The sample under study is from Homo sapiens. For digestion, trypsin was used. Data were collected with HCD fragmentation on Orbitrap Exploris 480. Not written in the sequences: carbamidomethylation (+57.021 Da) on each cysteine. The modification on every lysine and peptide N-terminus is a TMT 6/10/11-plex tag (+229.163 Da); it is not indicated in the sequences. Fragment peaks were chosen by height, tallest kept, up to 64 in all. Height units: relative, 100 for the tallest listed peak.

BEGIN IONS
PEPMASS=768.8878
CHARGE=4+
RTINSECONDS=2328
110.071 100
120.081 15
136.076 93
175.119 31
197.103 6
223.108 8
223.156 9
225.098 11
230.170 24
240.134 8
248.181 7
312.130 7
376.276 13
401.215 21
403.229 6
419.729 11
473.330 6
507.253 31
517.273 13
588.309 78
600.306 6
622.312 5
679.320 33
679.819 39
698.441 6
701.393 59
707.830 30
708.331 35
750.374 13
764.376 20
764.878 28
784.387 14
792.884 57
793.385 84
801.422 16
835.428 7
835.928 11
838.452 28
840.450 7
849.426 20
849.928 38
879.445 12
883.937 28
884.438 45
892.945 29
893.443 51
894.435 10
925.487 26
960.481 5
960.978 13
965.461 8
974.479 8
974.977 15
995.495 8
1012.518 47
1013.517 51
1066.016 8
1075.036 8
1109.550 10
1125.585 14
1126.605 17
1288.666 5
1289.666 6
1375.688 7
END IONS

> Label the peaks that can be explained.
  175.119 y1 +R
  403.229 y3 +VE
  517.273 y4 +N
  588.309 y5 +A
  701.393 y6 +I
  838.452 y7 +H
  419.729 y7^2
  925.487 y8 +S
  1012.518 y9 +S
  1288.666 y11 +YL
  1375.688 y12 +S
  801.422 b4
  401.215 b4^2
  507.253 b6^2 +PD
  679.320 b9^2 +QTD
  707.830 b10^2 +G
  764.376 b11^2 +L
  792.884 b12^2 +G
  849.426 b13^2 +L
  892.945 b14^2 +S
  974.479 b15^2 +Y
  784.387 b4-NH3
  995.495 b6-H2O
  883.937 b14-H2O^2
  884.438 b14-NH3^2
  965.461 b15-H2O^2
  1066.016 b17-NH3^2
  197.103 int(SH-CO)
  225.098 int(SH)
  312.130 int(SSH)
  110.071 H immonium
  136.076 Y immonium
  230.170 tag ion
  679.819 b9^2 M+1
  708.331 b10^2 M+1
  764.878 b11^2 M+1
  793.385 b12^2 M+1
  849.928 b13^2 M+1
  893.443 b14^2 M+1
  974.977 b15^2 M+1
  1013.517 y9 M+1
  1289.666 y11 M+1

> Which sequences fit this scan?
1) NWRDPDQTDGLGLSYLSSHIANVER	0.99

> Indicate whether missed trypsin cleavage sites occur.
1: after R3.

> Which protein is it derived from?
Gelsolin (GSN, P06396), residues 395 to 419.

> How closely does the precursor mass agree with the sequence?
Calculated m/z: 768.8889; error: -1.4 ppm.

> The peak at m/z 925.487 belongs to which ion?
The peak at m/z 925.487 is the ion y8, which here means the last 8 residues (SHIANVER), charge 1+.